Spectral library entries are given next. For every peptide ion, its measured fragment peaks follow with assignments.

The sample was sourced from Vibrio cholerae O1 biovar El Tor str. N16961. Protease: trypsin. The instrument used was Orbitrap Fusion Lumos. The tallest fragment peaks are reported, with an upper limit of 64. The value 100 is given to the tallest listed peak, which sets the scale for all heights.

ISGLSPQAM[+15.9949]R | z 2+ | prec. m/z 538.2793
peak 101.071 / 9 imm(Q)
peak 102.055 / 8
peak 110.071 / 13
peak 120.081 / 9
peak 129.102 / 44
peak 130.086 / 12
peak 136.075 / 11
peak 143.118 / 8
peak 147.113 / 18
peak 149.045 / 24
peak 157.133 / 9
peak 159.113 / 16
peak 167.054 / 13
peak 173.128 / 21 a2
peak 175.119 / 18 y1
peak 185.165 / 8
peak 187.108 / 11
peak 201.124 / 22 b2
peak 215.138 / 12
peak 218.149 / 8
peak 219.112 / 8
peak 221.084 / 7
peak 223.064 / 9
peak 240.135 / 19 b3-H2O
peak 258.145 / 20 b3
peak 281.052 / 28
peak 283.049 / 31
peak 299.061 / 74
peak 301.060 / 100
peak 309.656 / 8 y5^2
peak 327.168 / 11
peak 343.016 / 7
peak 343.233 / 10
peak 345.176 / 9 internal SGLS
peak 346.975 / 9
peak 353.171 / 10 y6^2
peak 361.027 / 15
peak 415.036 / 12
peak 416.037 / 15
peak 417.035 / 76
peak 445.262 / 9
peak 502.280 / 36
peak 505.106 / 29
peak 508.285 / 16
peak 529.270 / 9
peak 529.761 / 11
peak 554.305 / 22 y5-CH4SO
peak 606.305 / 11
peak 606.809 / 15
peak 618.304 / 48 y5
peak 641.337 / 22 y6-CH4SO
peak 647.338 / 15
peak 660.328 / 17
peak 705.337 / 45 y6
peak 775.425 / 14
peak 788.409 / 7
peak 801.414 / 9
peak 811.440 / 21 y8-CH4SO
peak 859.434 / 18
peak 875.448 / 25 y8
peak 891.432 / 7
peak 898.474 / 17 y9-CH4SO
peak 944.467 / 14 y9-H2O
peak 962.471 / 33 y9
Confidence: secure, 99%

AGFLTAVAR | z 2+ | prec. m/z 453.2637
peak 101.070 / 6 a2
peak 102.055 / 9
peak 110.072 / 22
peak 120.081 / 91 imm(F)
peak 129.102 / 29
peak 130.087 / 22
peak 136.076 / 49
peak 143.118 / 15
peak 147.113 / 36
peak 169.133 / 6
peak 173.129 / 17
peak 175.119 / 25 y1
peak 178.337 / 5
peak 179.081 / 7
peak 183.149 / 16
peak 185.164 / 5
peak 187.144 / 9
peak 197.092 / 18
peak 197.128 / 10
peak 201.123 / 12
peak 207.077 / 16
peak 211.143 / 7
peak 215.138 / 7
peak 225.087 / 57
peak 226.087 / 9
peak 231.113 / 20
peak 233.165 / 11
peak 244.093 / 9
peak 244.165 / 9
peak 258.145 / 11
peak 259.143 / 10
peak 260.197 / 9
peak 268.165 / 6
peak 276.134 / 16 b3
peak 292.679 / 17
peak 307.143 / 29
peak 342.144 / 8
peak 345.223 / 6 y3
peak 371.174 / 7
peak 385.135 / 9
peak 388.148 / 7
peak 388.196 / 6
peak 388.256 / 6
peak 403.241 / 8
peak 416.264 / 16 y4
peak 420.227 / 10
peak 460.252 / 5
peak 471.266 / 6
peak 473.749 / 7
peak 474.283 / 11
peak 499.265 / 22
peak 509.768 / 5
peak 517.292 / 100
peak 518.286 / 26
peak 579.319 / 6
peak 584.354 / 14
peak 612.345 / 19
peak 621.841 / 6
peak 630.393 / 31 y6
peak 631.325 / 10
peak 680.344 / 12
peak 700.450 / 8
peak 775.383 / 6
peak 809.419 / 6
Confidence: secure, 98%

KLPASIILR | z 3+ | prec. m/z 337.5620
peak 110.072 / 4
peak 112.087 / 2 imm(R-NH3)
peak 115.087 / 3
peak 116.071 / 4
peak 120.081 / 3
peak 129.102 / 15
peak 136.076 / 4
peak 138.092 / 3
peak 141.103 / 7 internal PA-CO
peak 153.102 / 4
peak 155.118 / 4
peak 156.113 / 7
peak 158.092 / 10 y1-NH3
peak 169.097 / 12 internal PA
peak 171.113 / 4
peak 173.129 / 9
peak 175.119 / 64 y1
peak 181.134 / 4
peak 197.164 / 5
peak 199.181 / 17 internal II-CO
peak 201.147 / 3 y3^2
peak 211.144 / 3 internal LP
peak 214.191 / 2 a2
peak 224.176 / 4 b2-H2O
peak 225.124 / 3
peak 225.159 / 3 b2-NH3
peak 227.175 / 7 internal II
peak 238.119 / 17 internal PAS-H2O
peak 240.153 / 5 b5-H2O^2
peak 242.186 / 5 b2
peak 248.666 / 2
peak 253.167 / 3
peak 256.129 / 35 internal PAS
peak 266.187 / 3
peak 271.176 / 19 y2-NH3
peak 282.182 / 2 internal LPA
peak 283.214 / 3
peak 288.203 / 65 y2
peak 301.224 / 5
peak 312.190 / 3
peak 321.193 / 3
peak 322.214 / 3 b3-NH3
peak 323.209 / 5
peak 339.203 / 12
peak 339.241 / 3 b3
peak 341.219 / 3
peak 351.203 / 10
peak 365.256 / 2
peak 366.253 / 3
peak 369.214 / 11 internal LPAS
peak 384.263 / 5 y3-NH3
peak 393.250 / 6 b4-NH3
peak 401.287 / 100 y3
peak 410.278 / 6 b4
peak 451.304 / 3
peak 462.273 / 4
peak 469.313 / 11 a5
peak 479.298 / 7 b5-H2O
peak 480.284 / 8 b5-NH3
peak 497.307 / 8 b5
peak 514.372 / 15 y4
peak 582.400 / 4
peak 583.394 / 3 y5-H2O
peak 601.403 / 7 y5
Confidence: secure, 99%

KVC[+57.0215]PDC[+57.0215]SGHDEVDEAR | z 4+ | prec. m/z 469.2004
peak 102.056 / 11 imm(E)
peak 110.071 / 17 imm(H)
peak 127.358 / 9
peak 129.102 / 100
peak 147.113 / 11
peak 162.441 / 11
peak 175.119 / 38 y1
peak 179.919 / 11
peak 195.088 / 13 internal GH
peak 208.659 / 12
peak 213.086 / 22 internal PD
peak 244.113 / 26
peak 246.156 / 30 y2
peak 375.198 / 37 y3
peak 375.882 / 20
peak 388.203 / 23 b3
peak 393.890 / 37
peak 412.250 / 14
peak 432.758 / 15
peak 490.226 / 74 y4
peak 557.738 / 21 y10^2
peak 631.312 / 23
peak 718.332 / 18 y6
peak 833.358 / 23 y7
peak 1393.539 / 16
Confidence: secure, 99%

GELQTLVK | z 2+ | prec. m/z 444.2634
peak 101.071 / 2 imm(Q)
peak 102.055 / 4 imm(E)
peak 120.081 / 2
peak 124.040 / 4
peak 129.103 / 5 y1-H2O
peak 130.087 / 6 y1-NH3
peak 131.118 / 2
peak 141.066 / 20
peak 147.113 / 13 y1
peak 149.045 / 16
peak 159.077 / 29 a2
peak 159.112 / 1
peak 167.056 / 6
peak 170.045 / 2
peak 175.119 / 4
peak 184.076 / 2
peak 186.124 / 3
peak 187.071 / 22 b2
peak 187.144 / 2
peak 196.145 / 2
peak 197.129 / 5
peak 214.155 / 2
peak 215.139 / 6
peak 221.085 / 2
peak 223.063 / 3
peak 224.138 / 2
peak 225.043 / 6
peak 225.123 / 3
peak 230.113 / 3
peak 239.095 / 2
peak 242.150 / 7
peak 246.156 / 3
peak 246.182 / 10 y2
peak 254.150 / 1
peak 285.164 / 3
peak 300.156 / 3 b3
peak 304.162 / 2
peak 314.209 / 2 internal TLV
peak 324.987 / 4
peak 325.187 / 5 internal LQT-H2O
peak 341.018 / 35
peak 342.722 / 2 y6-NH3^2
peak 342.997 / 4
peak 343.197 / 8 internal LQT
peak 351.232 / 3 y6^2
peak 353.181 / 2
peak 359.029 / 100
peak 359.266 / 4 y3
peak 405.735 / 5
peak 424.257 / 2
peak 429.089 / 7
peak 438.272 / 4
peak 442.260 / 3
peak 456.284 / 3 internal LQTL
peak 460.313 / 19 y4
peak 555.350 / 2
peak 569.319 / 6
peak 570.363 / 5 y5-H2O
peak 571.347 / 12 y5-NH3
peak 588.372 / 17 y5
peak 673.423 / 2
peak 683.449 / 2 y6-H2O
peak 684.444 / 1
peak 701.456 / 37 y6
Confidence: secure, 99%

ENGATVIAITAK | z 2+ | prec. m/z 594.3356
peak 102.055 / 9 a1
peak 129.066 / 7 internal GA
peak 129.102 / 11 y1-H2O
peak 130.086 / 5 y1-NH3
peak 136.076 / 4
peak 147.113 / 13 y1
peak 173.129 / 7
peak 181.061 / 7
peak 198.088 / 5
peak 199.071 / 10
peak 201.124 / 8 y2-NH3
peak 209.056 / 7
peak 212.104 / 5 internal GAT-H2O
peak 216.098 / 5 a2
peak 218.150 / 15 y2
peak 226.082 / 48 b2-H2O
peak 227.065 / 4 b2-NH3
peak 230.114 / 5 internal GAT
peak 244.093 / 13 b2
peak 255.110 / 6
peak 265.094 / 5
peak 283.104 / 53 b3-H2O
peak 284.197 / 6 internal VIA
peak 286.176 / 4 internal AIT
peak 301.115 / 14 b3
peak 309.120 / 31
peak 319.198 / 53 y3
peak 326.147 / 12
peak 327.130 / 13
peak 337.114 / 5
peak 339.203 / 7
peak 354.141 / 16 b4-H2O
peak 355.071 / 6
peak 356.071 / 8
peak 357.213 / 5 internal AITA
peak 367.235 / 4
peak 385.245 / 13 internal ATVI
peak 419.167 / 8
peak 420.151 / 12
peak 432.282 / 22 y4
peak 437.178 / 31
peak 438.163 / 16
peak 455.189 / 17 b5-H2O
peak 456.281 / 4
peak 491.226 / 6
peak 495.293 / 4
peak 498.330 / 5
peak 503.319 / 54 y5
peak 508.251 / 9
peak 513.303 / 5
peak 519.219 / 5
peak 536.247 / 15
peak 537.232 / 7
peak 567.813 / 4
peak 576.330 / 6
peak 576.822 / 5
peak 585.331 / 5 prec-H2O^2
peak 616.404 / 100 y6
peak 667.345 / 4 b7-H2O
peak 715.472 / 64 y7
peak 798.510 / 4 y8-H2O
peak 816.520 / 97 y8
peak 887.557 / 14 y9
peak 944.579 / 41 y10
Confidence: secure, 99%